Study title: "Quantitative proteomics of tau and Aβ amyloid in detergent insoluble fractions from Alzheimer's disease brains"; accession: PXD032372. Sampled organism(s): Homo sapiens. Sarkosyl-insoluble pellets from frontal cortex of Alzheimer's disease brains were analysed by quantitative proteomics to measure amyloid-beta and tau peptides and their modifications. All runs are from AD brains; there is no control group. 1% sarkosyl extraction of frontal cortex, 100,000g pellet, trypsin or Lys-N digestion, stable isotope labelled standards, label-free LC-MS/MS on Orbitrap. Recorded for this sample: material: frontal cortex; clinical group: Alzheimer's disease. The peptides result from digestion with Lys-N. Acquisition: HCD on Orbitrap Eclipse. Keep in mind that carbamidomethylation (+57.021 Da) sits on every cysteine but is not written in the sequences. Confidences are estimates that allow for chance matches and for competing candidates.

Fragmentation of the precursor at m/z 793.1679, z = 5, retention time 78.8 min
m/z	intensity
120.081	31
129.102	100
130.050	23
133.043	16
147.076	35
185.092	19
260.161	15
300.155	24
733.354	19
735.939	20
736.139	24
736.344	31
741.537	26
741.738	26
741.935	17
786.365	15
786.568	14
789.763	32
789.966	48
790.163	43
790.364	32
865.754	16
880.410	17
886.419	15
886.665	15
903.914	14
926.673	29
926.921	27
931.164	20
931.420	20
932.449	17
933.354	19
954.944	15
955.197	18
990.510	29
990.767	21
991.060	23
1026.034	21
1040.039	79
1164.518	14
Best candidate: KLTETCFLDCVKDFTTREVKPEETTCSEHCLQ (0.60)
Measured neutral mass: 3960.803 Da
Annotation:
120.081	F immonium
130.050	y(1)-NH3
133.043	C(cam) immonium
147.076	y(1)
260.161	y(2)
733.354	b(6)
789.763	precursor-NH3^5
789.966	precursor-NH3^5 iso1
790.163	precursor-NH3^5 iso2
790.364	precursor-NH3^5 iso3
933.354	y(7)